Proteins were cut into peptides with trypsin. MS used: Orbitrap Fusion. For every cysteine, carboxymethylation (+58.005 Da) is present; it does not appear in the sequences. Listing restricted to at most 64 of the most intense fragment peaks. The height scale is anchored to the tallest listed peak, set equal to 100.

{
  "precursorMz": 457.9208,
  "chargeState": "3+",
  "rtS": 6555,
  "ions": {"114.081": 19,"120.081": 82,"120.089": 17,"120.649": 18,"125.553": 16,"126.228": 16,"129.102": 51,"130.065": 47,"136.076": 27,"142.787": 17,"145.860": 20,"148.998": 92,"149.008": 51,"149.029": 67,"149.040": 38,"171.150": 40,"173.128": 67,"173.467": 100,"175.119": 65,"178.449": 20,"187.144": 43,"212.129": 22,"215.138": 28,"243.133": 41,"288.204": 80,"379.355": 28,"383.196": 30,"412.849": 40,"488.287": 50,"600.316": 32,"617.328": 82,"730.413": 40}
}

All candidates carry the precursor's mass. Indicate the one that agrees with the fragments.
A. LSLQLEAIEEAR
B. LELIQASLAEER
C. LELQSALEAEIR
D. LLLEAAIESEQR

It is C, LELQSALEAEIR.

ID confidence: almost certain
Assigned peaks: [(175.119, "y1"), (288.204, "y2"), (488.287, "y4"), (617.328, "y5"), (730.413, "y6"), (243.133, "b2"), (215.138, "a2")]